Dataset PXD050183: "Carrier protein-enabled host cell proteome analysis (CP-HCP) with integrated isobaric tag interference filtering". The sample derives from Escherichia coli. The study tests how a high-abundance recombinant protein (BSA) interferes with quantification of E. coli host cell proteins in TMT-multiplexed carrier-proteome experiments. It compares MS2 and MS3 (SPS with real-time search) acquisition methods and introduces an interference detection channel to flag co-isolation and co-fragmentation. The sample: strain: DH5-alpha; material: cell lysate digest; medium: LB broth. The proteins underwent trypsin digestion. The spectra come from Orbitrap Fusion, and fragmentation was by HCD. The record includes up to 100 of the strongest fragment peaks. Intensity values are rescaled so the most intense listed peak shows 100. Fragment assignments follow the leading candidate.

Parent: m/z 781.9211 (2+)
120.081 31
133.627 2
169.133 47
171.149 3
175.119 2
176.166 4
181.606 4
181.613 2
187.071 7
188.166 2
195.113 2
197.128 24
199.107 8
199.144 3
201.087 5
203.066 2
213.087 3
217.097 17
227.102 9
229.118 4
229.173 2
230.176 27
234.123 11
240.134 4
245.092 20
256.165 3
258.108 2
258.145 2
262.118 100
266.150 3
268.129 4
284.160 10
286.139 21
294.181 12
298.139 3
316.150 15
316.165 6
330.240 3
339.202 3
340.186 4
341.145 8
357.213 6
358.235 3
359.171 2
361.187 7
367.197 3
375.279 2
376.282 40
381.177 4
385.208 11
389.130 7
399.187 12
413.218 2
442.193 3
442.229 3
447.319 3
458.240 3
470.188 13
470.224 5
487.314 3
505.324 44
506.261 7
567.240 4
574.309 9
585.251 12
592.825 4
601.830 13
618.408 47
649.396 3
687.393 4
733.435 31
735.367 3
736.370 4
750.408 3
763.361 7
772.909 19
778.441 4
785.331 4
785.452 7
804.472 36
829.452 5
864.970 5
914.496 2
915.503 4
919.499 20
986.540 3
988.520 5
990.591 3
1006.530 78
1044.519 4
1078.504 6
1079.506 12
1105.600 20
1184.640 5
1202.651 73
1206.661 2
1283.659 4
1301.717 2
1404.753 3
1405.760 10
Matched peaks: 376.282: y1 +K(tmt), 505.324: y2 +E, 618.408: y3 +I, 733.435: y4 +D, 804.472: y5 +A, 919.499: y6 +D, 1006.530: y7 +S, 1105.600: y8 +V, 1202.651: y9 +P, 601.830: y9(2+), 1301.717: y10 +V, 262.118: b2 +FN, 361.187: b3 +V, 458.240: b4 +P, 487.314: y2-18, 988.520: y7-18, 1184.640: y9-18, 592.825: y9-18(2+), 245.092: b2-17, 234.123: a2, 772.909: precursor-18(2+), 169.133: int VP-28, 187.071: int DA, 197.128: int VP, 203.066: int SD, 229.118: int DI, 266.150: int PVS-18, 284.160: int PVS, 389.130: int SDAD, 399.187: int PVSD, 470.224: int PVSDA, 585.251: int PVSDAD, 120.081: immonium F
Peptide call: FNVPVSDADIEK(tmt) - 99%
Modified residues: a TMT 6/10/11-plex tag on K12
Elemental formula: C67[13C]4H112N15[15N]O23
Calculated monoisotopic mass: 1561.8191 Da
Precursor mass error: +5.5 ppm
Bonds covered: 10 of 11
Organism: Escherichia coli
Measured neutral mass: 1561.828 Da